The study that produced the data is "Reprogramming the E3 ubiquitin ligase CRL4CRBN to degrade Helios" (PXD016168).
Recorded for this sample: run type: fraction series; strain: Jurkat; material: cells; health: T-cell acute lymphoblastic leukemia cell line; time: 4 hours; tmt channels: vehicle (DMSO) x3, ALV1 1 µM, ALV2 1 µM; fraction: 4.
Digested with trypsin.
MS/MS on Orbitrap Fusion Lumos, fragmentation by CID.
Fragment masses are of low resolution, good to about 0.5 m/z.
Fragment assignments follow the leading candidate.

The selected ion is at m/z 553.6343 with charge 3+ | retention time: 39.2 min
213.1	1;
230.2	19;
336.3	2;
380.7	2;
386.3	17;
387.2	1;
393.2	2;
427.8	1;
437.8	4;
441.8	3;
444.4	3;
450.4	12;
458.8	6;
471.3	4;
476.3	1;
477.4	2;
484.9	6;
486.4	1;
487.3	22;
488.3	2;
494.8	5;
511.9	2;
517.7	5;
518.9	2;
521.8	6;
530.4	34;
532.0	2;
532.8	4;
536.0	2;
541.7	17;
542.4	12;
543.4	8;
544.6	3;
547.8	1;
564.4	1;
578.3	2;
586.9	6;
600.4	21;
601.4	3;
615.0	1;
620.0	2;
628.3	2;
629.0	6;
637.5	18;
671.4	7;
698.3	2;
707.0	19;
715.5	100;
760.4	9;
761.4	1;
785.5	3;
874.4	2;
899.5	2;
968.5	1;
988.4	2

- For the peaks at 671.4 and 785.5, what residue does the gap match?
  That is a gap of 114.1, so it matches asparagine (N) (residue mass 114.0).

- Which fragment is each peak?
    715.5 b10^2+
  530.4 b7^2+
  487.3 y4
  600.4 y5
  230.2 y2
  637.5 b9^2+
  386.3 y3
  450.4 b6^2+
  760.4 y6
  671.4 b4
  586.9 b8^2+
  494.8 y8^2+
  437.8 y7^2+
  785.5 b5
  444.4 b2
  601.4 y5 13C
  380.7 y6^2+
  874.4 y7
  488.3 y4 13C
  761.4 y6 13C
  387.2 y3 13C

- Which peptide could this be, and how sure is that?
  (tmt)-TLVQNNC(cam)LTRPN
Assignment confidence: 0.99

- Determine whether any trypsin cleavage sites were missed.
  Missed sites: 0.

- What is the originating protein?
  SWI/SNF complex subunit SMARCC1 (SMARCC1, Q92922), residues 158 to 169.